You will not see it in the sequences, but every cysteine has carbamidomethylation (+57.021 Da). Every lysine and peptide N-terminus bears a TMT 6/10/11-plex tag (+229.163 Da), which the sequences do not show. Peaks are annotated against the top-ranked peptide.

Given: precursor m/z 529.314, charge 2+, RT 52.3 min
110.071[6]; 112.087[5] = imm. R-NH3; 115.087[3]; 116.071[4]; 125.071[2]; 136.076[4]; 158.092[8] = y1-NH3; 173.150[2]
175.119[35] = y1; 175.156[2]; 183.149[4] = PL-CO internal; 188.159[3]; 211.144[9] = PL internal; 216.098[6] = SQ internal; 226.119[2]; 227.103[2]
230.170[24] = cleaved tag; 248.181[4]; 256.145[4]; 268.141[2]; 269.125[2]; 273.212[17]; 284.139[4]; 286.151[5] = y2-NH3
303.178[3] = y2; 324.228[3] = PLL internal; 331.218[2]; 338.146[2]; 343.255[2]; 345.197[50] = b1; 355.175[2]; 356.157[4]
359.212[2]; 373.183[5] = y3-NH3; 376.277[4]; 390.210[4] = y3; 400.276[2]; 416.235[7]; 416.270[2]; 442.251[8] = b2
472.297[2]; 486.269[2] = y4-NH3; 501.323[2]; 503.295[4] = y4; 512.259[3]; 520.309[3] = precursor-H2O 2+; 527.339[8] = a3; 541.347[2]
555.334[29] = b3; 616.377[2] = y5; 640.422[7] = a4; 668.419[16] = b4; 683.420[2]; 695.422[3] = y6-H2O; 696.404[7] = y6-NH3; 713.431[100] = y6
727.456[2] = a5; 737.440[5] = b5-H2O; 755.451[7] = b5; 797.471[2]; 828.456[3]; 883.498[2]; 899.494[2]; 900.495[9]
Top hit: DPLLSQR
Chance of being right: 0.99
Molecular formula: C43[13C]4H81N12[15N]O14; Intensity explained: 75%; Cleavages seen: 6 of 6; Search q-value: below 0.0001; Protein match: Nucleolar protein 12 (NOL12, Q9UGY1); Position in protein: 154-160; Precursor neutral mass: 1056.613 Da; Order not fixed by the main ion series: none

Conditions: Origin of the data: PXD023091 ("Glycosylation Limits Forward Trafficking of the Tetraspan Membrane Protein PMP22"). organism=Homo sapiens. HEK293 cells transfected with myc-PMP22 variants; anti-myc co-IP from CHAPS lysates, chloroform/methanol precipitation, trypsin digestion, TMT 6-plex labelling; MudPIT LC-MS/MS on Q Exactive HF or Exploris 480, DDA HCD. The sample: strain: HEK293; material: cell lysate; treatment: anti-myc co-immunoprecipitation (PMP22 bait); extract: anti-myc immunoprecipitate; method: TMT 6-plex, MudPIT LC-MS/MS. Proteins were cut into peptides with trypsin. Fragmentation was carried out by HCD.